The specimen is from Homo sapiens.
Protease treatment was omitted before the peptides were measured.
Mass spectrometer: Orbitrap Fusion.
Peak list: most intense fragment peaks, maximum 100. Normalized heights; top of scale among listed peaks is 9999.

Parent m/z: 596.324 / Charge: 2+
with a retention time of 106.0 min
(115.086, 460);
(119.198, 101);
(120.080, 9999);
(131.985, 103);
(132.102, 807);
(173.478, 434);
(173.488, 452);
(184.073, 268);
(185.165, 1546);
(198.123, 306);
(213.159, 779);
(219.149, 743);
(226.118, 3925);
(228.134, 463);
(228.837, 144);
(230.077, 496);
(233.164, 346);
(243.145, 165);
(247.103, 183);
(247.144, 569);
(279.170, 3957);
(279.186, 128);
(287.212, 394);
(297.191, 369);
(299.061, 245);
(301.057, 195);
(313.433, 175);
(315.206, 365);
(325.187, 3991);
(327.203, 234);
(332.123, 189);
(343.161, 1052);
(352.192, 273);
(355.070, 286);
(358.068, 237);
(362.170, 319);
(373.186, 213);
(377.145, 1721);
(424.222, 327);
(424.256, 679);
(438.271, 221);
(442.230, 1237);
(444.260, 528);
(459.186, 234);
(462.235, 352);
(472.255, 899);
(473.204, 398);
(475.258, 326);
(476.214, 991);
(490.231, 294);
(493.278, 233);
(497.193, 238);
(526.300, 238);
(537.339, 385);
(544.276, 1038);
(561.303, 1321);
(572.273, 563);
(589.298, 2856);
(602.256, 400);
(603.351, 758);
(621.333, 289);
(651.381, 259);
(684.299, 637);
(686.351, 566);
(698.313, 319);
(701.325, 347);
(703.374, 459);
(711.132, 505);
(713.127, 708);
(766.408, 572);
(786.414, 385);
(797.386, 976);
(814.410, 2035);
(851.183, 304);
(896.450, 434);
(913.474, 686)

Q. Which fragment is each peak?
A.
132.10: y1 +L
279.17: y2 +F
603.35: y5 +PQV
213.16: b2 +VL
327.20: b3 +N
442.23: b4 +D
589.30: b5 +F
686.35: b6 +P
814.41: b7 +Q
913.47: b8 +V
424.22: b4-18
572.27: b5-17
797.39: b7-17
896.45: b8-17
185.17: a2
561.30: a5
786.41: a7
198.12: int. PQ-28
219.15: int. VF-28
226.12: int. PQ
228.13: int. LN
230.08: int. ND
247.14: int. VF
325.19: int. PQV
343.16: int. LND
373.19: int. FPQ
377.15: int. NDF
472.26: int. FPQV
490.23: int. LNDF
120.08: imm(F)

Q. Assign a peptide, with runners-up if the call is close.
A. VLNDFPQVFL
Confidence: almost certain